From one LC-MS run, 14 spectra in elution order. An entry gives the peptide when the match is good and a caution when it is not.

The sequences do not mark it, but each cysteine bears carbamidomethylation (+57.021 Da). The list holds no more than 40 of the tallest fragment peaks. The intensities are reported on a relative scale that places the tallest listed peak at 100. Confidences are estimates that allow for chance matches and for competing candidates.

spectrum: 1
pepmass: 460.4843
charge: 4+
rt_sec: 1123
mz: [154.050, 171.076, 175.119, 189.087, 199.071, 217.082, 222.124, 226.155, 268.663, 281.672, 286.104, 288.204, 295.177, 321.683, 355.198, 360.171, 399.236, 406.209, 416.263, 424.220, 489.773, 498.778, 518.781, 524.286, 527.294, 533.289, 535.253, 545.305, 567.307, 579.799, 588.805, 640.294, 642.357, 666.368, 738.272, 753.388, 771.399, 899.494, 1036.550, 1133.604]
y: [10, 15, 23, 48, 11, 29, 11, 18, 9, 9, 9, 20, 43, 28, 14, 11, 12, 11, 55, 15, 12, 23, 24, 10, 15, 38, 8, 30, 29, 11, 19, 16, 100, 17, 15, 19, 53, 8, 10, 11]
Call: AAVVTS(+79.97)PPPTTAPHKER
Certainty: 0.70
Not ruled out: AAVVT(+79.97)SPPPTTAPHKER 0.20
The peaks do not settle the modification site.
Species: Mus musculus
Explained peaks under the best match:
y1	175.12
y9^2	518.78
y10^2	567.31
y5	666.37
y9	1036.55
y10	1133.60

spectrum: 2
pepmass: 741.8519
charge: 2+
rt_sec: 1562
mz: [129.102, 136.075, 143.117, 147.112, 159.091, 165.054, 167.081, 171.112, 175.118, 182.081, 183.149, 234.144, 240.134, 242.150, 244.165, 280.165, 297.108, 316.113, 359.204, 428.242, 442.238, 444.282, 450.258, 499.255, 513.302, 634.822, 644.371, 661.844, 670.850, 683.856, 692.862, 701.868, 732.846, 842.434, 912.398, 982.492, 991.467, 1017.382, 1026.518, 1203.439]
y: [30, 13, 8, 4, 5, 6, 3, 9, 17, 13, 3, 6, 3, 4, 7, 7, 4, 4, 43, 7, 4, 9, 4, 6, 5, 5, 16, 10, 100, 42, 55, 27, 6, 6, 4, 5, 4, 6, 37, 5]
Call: GLAEDVTRTT(+79.97)PSR
Certainty: 0.95
Intensity explained: 36%; Species: Mus musculus
Explained peaks:
a2	143.12
b2	171.11
y1	175.12
b3	242.15
int AED	316.11
y3	359.20
y4-98	442.24
y8-98^2	450.26
precursor-98^2	692.86
precursor-18^2	732.85
b8	842.43
b10-98	1026.52

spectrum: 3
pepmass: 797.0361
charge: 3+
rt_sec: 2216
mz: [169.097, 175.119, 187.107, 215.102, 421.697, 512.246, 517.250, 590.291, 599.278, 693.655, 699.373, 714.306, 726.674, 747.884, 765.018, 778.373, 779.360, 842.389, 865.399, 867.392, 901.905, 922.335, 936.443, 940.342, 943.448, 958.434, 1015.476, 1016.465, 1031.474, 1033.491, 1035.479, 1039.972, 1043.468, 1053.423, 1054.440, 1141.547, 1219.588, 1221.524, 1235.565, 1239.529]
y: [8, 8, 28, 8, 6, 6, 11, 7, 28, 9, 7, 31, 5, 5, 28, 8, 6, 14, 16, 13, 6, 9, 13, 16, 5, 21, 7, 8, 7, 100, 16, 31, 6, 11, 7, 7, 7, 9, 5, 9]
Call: ETRTSS(+79.97)ESIVSVPASSTSGSPSR
Certainty: 0.25
Not ruled out: ETRTS(+79.97)SESIVSVPASSTSGSPSR 0.25; ETRT(+79.97)SSESIVSVPASSTSGSPSR 0.15; ET(+79.97)RTSSESIVSVPASSTSGSPSR 0.15; another sequence or form 0.20
The peaks do not settle the modification site.
Species: Mus musculus
Explained peaks under the best match:
y1	175.12
y11^2	517.25
y6	590.29
y8	778.37
y9	865.40
y10	936.44
b8-18	940.34
y11-18	1015.48
y11-17	1016.47
y11	1033.49
b9-18	1053.42
y13	1219.59
b11-18	1239.53

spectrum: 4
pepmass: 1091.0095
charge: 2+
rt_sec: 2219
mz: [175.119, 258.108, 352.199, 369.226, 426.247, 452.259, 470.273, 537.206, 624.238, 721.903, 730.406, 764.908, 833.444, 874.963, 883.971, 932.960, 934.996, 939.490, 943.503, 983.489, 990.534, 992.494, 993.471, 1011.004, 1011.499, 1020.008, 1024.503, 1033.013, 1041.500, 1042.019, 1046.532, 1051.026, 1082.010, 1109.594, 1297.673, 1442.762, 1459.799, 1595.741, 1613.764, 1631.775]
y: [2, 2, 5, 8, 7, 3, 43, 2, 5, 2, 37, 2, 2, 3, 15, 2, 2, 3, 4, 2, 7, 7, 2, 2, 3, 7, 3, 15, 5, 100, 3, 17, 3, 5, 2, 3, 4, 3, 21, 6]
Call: SGGDTHS(+79.97)PPRGLGPSIDTPPR
Certainty: 0.90
Intensity explained: 70%; Species: Mus musculus
Explained peaks:
y1	175.12
y3-17	352.20
y3	369.23
y4-18	452.26
y4	470.27
b6-18	537.21
b7-98	624.24
y14^2	730.41
y16-98^2	833.44
y17-98^2	883.97
y17^2	932.96
y9	939.49
precursor-98^2	1042.02
precursor-18^2	1082.01
y11	1109.59
y14	1459.80
b17-98	1613.76

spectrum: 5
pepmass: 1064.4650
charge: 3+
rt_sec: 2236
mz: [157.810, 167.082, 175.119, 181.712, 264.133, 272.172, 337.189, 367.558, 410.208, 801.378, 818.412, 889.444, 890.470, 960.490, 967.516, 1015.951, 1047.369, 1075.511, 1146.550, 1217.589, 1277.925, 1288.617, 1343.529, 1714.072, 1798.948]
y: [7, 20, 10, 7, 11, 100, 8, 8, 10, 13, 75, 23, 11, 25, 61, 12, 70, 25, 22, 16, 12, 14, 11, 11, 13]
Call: ADEPS(+79.97)PPAEEKDEGGGKEAAADAAPGPSASFR
Certainty: 0.90
Intensity explained: 38%; Species: Mus musculus
Explained peaks:
y1	175.12
y8-17	801.38
y8	818.41
y9	889.44
y10	960.49
y11	1075.51
y12	1146.55
y13	1217.59
y14	1288.62

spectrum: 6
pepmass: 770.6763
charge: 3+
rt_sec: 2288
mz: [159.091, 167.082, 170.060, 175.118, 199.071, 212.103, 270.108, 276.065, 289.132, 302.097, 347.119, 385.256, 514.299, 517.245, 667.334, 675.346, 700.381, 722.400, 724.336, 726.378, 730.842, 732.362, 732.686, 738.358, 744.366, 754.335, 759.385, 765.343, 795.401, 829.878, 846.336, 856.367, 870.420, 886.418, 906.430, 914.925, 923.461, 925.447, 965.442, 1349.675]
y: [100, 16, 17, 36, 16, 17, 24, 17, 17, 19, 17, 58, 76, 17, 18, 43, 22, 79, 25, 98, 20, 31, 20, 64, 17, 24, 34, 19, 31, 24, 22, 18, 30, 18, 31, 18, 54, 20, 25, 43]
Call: WCDCKLPNSKQS(+79.97)PDEPLR
Certainty: 0.90
Intensity explained: 52%; Species: Mus musculus
Explained peaks:
immonium W	159.09
y1	175.12
int PN	212.10
int CD	276.07
int CK	289.13
b2	347.12
y3	385.26
y4	514.30
int DCKL	517.25
y12-98^2	675.35
y12^2	724.34
y6	726.38
y7-98	795.40
b6-17	846.34
y8-98	923.46
y12-98	1349.68

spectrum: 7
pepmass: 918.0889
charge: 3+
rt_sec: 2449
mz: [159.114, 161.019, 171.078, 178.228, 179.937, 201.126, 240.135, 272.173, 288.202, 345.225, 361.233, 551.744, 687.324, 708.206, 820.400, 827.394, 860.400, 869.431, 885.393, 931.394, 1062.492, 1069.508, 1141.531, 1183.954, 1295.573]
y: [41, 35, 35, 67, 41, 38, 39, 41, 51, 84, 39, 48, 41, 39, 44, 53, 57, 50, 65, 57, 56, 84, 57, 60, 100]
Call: ISHTS(+79.97)PDIPLSTQPGGQENCAHAVR
Certainty: 0.65
Not ruled out: IS(+79.97)HTSPDIPLSTQPGGQENCAHAVR 0.15; ISHT(+79.97)SPDIPLSTQPGGQENCAHAVR 0.10
The peaks do not settle the modification site.
Species: Mus musculus
Explained peaks under the best match:
b2	201.13
y3	345.23
y7	827.39
b8	931.39
b10	1141.53

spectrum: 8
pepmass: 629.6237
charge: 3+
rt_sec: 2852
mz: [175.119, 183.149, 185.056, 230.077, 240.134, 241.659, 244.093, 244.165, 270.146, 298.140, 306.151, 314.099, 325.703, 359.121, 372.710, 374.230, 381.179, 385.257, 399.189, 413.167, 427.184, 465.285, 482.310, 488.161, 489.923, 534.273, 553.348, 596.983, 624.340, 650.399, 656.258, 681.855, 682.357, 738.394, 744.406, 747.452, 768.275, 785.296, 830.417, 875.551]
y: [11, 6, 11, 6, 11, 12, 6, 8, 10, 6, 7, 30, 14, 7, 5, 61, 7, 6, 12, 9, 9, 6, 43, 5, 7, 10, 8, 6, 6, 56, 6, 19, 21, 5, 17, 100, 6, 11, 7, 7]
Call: (+42.01)-SDS(+79.97)LDNEEKPPAPPLR
Certainty: 0.50
Not ruled out: (+42.01)-S(+79.97)DSLDNEEKPPAPPLR 0.45
The peaks do not settle the modification site.
Species: Mus musculus
Explained peaks under the best match:
y1	175.12
int DN	230.08
y4^2	241.66
int NE	244.09
b3-98	314.10
y6^2	325.70
int DNE	359.12
y7^2	374.23
y3	385.26
b4-98	427.18
y4-17	465.29
y4	482.31
int DNEE	488.16
y5	553.35
y11^2	624.34
y6	650.40
b6-98	656.26
y12^2	681.86
y12^2 iso1	682.36
y13^2	738.39
y7	747.45
b7-98	785.30
y15-98^2	830.42
y8	875.55

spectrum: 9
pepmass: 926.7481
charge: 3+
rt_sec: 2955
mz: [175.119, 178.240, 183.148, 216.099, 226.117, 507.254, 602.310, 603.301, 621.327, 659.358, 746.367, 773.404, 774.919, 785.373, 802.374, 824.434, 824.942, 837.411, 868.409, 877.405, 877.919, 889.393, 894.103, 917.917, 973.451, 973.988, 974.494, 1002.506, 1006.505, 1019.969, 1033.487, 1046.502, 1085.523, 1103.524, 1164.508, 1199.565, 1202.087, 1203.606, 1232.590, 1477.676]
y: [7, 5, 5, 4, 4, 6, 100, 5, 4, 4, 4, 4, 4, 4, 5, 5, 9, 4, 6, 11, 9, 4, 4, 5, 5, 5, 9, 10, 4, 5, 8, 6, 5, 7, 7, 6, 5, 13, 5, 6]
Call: YDS(+79.97)QLSSNEEKVDPGERPESYLR
Certainty: 0.50
Not ruled out: Y(+79.97)DSQLSSNEEKVDPGERPESYLR 0.05; another sequence or form 0.45
The peaks do not settle the modification site.
Explained peaks under the best match:
y1	175.12
y10^2	602.31
y13^2	773.40
y18^2	1046.50
y10	1203.61

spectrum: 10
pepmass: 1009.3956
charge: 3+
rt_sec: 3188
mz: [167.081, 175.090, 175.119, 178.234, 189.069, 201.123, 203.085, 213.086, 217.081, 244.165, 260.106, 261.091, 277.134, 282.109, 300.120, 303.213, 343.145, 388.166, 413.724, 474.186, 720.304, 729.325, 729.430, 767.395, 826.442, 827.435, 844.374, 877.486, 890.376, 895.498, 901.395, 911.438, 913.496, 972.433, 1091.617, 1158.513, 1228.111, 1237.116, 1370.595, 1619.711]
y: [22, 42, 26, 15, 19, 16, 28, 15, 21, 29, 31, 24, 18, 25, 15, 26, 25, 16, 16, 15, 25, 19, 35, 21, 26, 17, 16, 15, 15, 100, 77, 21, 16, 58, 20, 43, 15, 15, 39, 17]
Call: MGAQQDDGNDVCPTS(+79.97)PDWAGDMTQGHR
Certainty: 0.85
Not ruled out: another sequence or form 0.15
Intensity explained: 33%; Species: Mus musculus
Explained peaks:
y1	175.12
b2	189.07
b3	260.11
b4	388.17
y13-98^2	720.30
y7	844.37
y8	901.40
y9	972.43
y10	1158.51
y12	1370.60

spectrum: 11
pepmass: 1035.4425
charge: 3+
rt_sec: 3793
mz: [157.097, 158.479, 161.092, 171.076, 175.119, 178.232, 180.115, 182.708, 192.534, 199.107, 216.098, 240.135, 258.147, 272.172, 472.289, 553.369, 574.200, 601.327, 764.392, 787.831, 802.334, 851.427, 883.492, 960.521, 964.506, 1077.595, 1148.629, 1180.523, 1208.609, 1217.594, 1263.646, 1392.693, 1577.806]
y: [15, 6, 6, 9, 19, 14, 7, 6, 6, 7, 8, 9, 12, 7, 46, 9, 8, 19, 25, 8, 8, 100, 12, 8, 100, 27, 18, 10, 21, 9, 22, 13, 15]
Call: GVTSNTSDS(+79.97)ESSS(+79.97)KGQEDAILSYEPVTR
Certainty: 0.15
Not ruled out: GVTSNTSDS(+79.97)ES(+79.97)SSKGQEDAILSYEPVTR 0.10; GVTSNTSDS(+79.97)ESS(+79.97)SKGQEDAILSYEPVTR 0.10; GVTSNTSDSES(+79.97)SS(+79.97)KGQEDAILSYEPVTR 0.10; another sequence or form 0.55
The peaks do not settle the modification site.
Explained peaks under the best match:
b2	157.10
y1	175.12
int NT	216.10
b3-18	240.14
b3	258.15
y4	472.29
y5	601.33
y6	764.39
y7	851.43
y8	964.51
y9	1077.60
y10	1148.63
y21-98^2	1180.52
y11	1263.65
y12	1392.69
y14	1577.81

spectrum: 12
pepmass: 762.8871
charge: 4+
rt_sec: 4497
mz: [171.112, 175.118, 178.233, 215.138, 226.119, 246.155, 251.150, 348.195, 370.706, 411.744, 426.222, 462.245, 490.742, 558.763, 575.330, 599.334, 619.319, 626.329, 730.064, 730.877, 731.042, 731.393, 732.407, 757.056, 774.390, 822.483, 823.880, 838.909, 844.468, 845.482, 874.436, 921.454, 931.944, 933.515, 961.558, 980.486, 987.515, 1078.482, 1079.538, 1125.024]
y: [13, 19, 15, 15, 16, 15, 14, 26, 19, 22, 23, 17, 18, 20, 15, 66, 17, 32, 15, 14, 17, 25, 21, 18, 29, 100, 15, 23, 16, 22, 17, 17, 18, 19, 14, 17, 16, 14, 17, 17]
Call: ERLSAS(+79.97)PQEVGKPYLESFQPNLHITK
Certainty: 0.45
Not ruled out: ERLS(+79.97)ASPQEVGKPYLESFQPNLHITK 0.10; another sequence or form 0.45
The peaks do not settle the modification site.
Explained peaks under the best match:
y7^2	411.74
b8-98^2	426.22
int PNLH	462.25
b9-98^2	490.74
int PNLHI	575.33
b6-98	626.33
y7	822.48
y8-17	933.52
b9-98	980.49
b10-98	1079.54

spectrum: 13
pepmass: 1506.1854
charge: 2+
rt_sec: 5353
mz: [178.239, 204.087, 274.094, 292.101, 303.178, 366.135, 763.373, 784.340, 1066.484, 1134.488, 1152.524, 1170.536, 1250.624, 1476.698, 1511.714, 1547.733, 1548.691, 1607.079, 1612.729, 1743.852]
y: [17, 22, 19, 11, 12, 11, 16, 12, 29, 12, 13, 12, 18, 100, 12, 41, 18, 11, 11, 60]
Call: AEAESGLGS(+79.97)PTSTPVAPEALSSEMSELGAR
Certainty: 0.55
Not ruled out: AEAESGLGSPTST(+79.97)PVAPEALSSEMSELGAR 0.15; AEAES(+79.97)GLGSPTSTPVAPEALSSEMSELGAR 0.05; AEAESGLGSPTS(+79.97)TPVAPEALSSEMSELGAR 0.05; another sequence or form 0.20
The peaks do not settle the modification site.
Species: Mus musculus
Explained peaks under the best match:
y3	303.18
y7	763.37
b9-98	784.34
y10	1066.48
b13-98	1170.54
y14	1476.70
y15	1547.73
y17	1743.85

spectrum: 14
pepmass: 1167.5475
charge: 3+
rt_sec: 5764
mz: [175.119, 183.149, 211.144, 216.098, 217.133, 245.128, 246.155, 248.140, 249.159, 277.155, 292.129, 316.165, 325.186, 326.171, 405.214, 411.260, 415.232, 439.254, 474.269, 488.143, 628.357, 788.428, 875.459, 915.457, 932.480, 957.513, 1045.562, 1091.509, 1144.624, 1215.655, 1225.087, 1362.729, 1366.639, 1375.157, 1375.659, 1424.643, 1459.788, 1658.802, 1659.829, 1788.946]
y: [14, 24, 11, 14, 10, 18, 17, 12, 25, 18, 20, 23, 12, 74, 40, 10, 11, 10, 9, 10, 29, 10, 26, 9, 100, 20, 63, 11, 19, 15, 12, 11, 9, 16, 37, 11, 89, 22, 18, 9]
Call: SQPIDIPGFPVCHLNS(+79.97)PGTTTEDSELPGWLR
Certainty: 0.55
Not ruled out: another sequence or form 0.45
Explained peaks:
y1	175.12
b2	216.10
y5	628.36
y8	957.51
y25-98^2	1375.16
y25-98^2 iso1	1375.66
y15	1658.80

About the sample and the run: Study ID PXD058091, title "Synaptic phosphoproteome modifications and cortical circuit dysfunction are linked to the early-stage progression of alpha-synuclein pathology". Sample species: Mus musculus. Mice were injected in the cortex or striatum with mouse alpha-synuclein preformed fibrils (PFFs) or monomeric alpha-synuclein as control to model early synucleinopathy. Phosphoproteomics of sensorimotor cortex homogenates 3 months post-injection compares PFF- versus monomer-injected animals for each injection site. The sample: strain: C57; material: sensorimotor cortex homogenate; treatment: alpha-synuclein preformed fibrils; time: 3 months post-injection; extract: phosphopeptide enrichment (PolyMAC). The protease used was trypsin. MS2 spectra: HCD, acquired on Orbitrap Fusion Lumos.